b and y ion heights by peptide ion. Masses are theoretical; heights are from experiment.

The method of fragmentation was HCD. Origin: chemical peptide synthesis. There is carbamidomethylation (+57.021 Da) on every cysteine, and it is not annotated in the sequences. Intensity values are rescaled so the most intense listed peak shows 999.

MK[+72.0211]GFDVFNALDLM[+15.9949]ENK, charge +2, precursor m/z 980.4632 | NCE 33
147.113	257	y1
261.156	221	y2
332.164	999	b2
389.185	768	b3
390.198	113	y3
536.254	108	b4
537.234	424	y4
650.318	512	y5
651.281	235	b5
750.349	96	b6
765.345	417	y6
878.429	325	y7
949.466	371	y8
1063.509	473	y9
1210.577	587	y10
1309.646	233	y11
1310.609	132	b11
1424.673	130	y12
1628.762	257	y14

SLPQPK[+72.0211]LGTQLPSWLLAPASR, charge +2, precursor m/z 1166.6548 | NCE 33
175.119	411	y1
201.123	176	b2
298.176	414	b3
430.241	801	y4
501.278	255	y5
523.287	302	b5
614.362	175	y6
727.446	150	y7
954.041	367	y17++
1097.610	999	y10
1210.694	429	y11
1338.753	156	y12
1496.822	812	y14
1609.906	441	y15
1810.022	166	y16
1907.075	491	y17

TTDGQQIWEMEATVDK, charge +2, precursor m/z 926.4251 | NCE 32
147.113	114	y1
203.103	297	b2
262.140	375	y2
318.130	177	b3
361.208	229	y3
375.151	73	b4
462.256	360	y4
503.210	201	b5
533.293	327	y5
554.753	2	y9++
631.268	212	b6
662.336	216	y6
744.352	139	b7
793.376	335	y7
922.419	382	y8
930.432	33	b8
1059.474	15	b9
1108.498	999	y9
1190.515	3	b10
1221.582	387	y10
1319.557	9	b11
1349.641	131	y11
1390.594	1	b12
1477.699	6	y12
1534.721	103	y13
1590.710	12	b14
1649.748	54	y14
1750.795	2	y15

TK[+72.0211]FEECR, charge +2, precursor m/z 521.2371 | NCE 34
175.119	681	y1
302.171	999	b2
449.239	168	b3
464.192	19	y3
578.282	27	b4

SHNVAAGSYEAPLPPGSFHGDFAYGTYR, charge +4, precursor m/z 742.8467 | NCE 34
175.119	76	y1
225.098	55	b2
330.161	17	y5++
338.182	11	y2
339.141	47	b3
362.672	13	b8++
438.210	64	b4
439.214	12	y7++
444.204	11	b9++
496.251	34	y4
508.725	21	b10++
509.247	56	b5
525.572	12	y14+++
544.244	11	b11++
557.923	69	y15+++
580.284	65	b6
593.767	30	y10++
637.305	52	b7
659.315	40	y5
667.302	16	y11++
724.337	150	b8
730.352	40	y6
739.328	36	y13++
787.855	210	y14++
836.381	999	y15++
877.415	98	y25+++
877.420	98	y7
887.401	70	b9
892.923	25	y16++
941.450	79	y17++
992.447	25	y8
1016.443	82	b10
1049.469	109	y9
1087.480	84	b11
1186.528	69	y10
1333.596	19	y11
1477.650	24	y13
1574.702	72	y14
1671.755	35	y15

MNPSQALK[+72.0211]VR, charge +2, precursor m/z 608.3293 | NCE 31
175.119	587	y1
246.091	300	b2
274.187	316	y2
393.745	92	y6++
474.303	228	y3
485.788	999	y8++
542.809	24	y9++
587.388	245	y4
629.271	28	b6
658.425	440	y5
786.483	394	y6
873.515	533	y7
970.568	851	y8
1084.611	46	y9

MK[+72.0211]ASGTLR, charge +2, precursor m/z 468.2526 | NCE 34
175.119	100	y1
288.203	15	y2
332.164	128	b2
389.251	9	y3
402.732	44	y7++
403.201	48	b3
446.272	64	y4
490.233	2	b4
533.304	316	y5
604.341	999	y6
804.457	277	y7